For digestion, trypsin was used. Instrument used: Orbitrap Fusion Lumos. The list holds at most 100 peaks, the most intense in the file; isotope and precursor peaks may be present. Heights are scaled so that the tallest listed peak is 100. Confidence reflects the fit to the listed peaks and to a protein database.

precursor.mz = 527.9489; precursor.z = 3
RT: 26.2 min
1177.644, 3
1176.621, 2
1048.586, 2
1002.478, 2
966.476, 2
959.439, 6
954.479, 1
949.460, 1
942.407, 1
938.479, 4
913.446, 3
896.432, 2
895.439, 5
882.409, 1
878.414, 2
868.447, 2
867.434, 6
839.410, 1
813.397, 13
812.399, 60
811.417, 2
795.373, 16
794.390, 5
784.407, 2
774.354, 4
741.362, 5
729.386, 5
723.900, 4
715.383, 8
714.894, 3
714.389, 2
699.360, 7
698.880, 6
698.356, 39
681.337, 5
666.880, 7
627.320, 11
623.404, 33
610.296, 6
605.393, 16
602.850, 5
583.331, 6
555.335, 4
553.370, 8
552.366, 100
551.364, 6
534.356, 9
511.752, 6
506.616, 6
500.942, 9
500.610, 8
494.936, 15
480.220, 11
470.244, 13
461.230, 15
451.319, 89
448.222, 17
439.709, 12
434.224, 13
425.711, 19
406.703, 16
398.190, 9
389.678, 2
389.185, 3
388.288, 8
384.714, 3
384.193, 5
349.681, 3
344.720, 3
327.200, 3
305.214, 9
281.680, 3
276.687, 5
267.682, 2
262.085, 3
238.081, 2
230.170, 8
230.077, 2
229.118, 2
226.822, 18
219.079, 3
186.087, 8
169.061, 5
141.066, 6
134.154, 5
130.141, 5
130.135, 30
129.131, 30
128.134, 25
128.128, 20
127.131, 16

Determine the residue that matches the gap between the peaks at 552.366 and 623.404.
Observed 71.038, residue mass 71.037, matched to alanine (A).

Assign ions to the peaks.
y1+	451.319
y2+	552.366
y2++	276.687
y3+	623.404
y9++	698.880
b2+	186.087
b4+	470.244
b5+	583.331
b6+	698.356
b6++	349.681
b7+	812.399
b7++	406.703
b8+	959.439
b8++	480.220
y2-H2O+	534.356
y2-H2O++	267.682
y3-H2O+	605.393
y9-CH4SO++	666.880
b2-NH3+	169.061
b7-H2O+	794.390
b7-NH3+	795.373
b7-NH3++	398.190
b8-CH4SO+	895.439
b8-NH3+	942.407
b9-CH4SO+	966.476
a5+	555.335
a7+	784.407
prec-CH4SO+++	506.616
internal M[Oxidation]A	219.079
internal LD	229.118
internal DN	230.077
internal NM[Oxidation]	262.085
cleaved tag	305.214
tag reporter	127.131
tag reporter	128.128
tag reporter	128.134
tag reporter	129.131
tag reporter	130.135
tag reporter	130.141
tag reporter	134.154
y2+ isotope	553.370
b6+ isotope	699.360
b7+ isotope	813.397

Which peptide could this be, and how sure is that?
ANQRLDNM[Oxidation]ATK[TMTpro] (99%)